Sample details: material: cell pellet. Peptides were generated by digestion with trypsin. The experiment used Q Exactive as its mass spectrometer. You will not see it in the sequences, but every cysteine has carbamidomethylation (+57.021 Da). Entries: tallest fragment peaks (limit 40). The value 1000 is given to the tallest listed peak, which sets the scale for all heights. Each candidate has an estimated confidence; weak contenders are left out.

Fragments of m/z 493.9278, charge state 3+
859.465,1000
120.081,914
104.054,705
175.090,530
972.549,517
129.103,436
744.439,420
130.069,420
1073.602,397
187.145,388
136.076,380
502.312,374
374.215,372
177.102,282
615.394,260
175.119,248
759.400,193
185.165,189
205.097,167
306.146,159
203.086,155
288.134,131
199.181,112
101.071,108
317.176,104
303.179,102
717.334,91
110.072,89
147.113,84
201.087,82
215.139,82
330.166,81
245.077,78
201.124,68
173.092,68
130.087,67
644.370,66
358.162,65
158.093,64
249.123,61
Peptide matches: {"MAGFTLDELKAGAR": 0.99}
PTMs: none; Elemental formula: C64H106N18O20S; Theoretical neutral mass: 1478.7551 Da; Cleavages seen: 10 of 13; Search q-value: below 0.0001; Protein: Cysteine--tRNA ligase (cysS, A0A0B7GS82); Residues: 165-178
Labelled peaks:
Imm-M	104.054
Imm-F	120.081
y1-17	158.093
a2	175.090
y1	175.119
int. GF-28	177.102
int. TL-28	187.145
b2	203.086
int. GF	205.097
int. TL	215.139
int. DE	245.077
int. FT	249.123
int. GFT-18	288.134
y3	303.179
int. GFT	306.146
int. TLD	330.166
int. LDE	358.162
y4	374.215
y5	502.312
y6	615.394
y7	744.439
y8	859.465
y9	972.549
y10	1073.602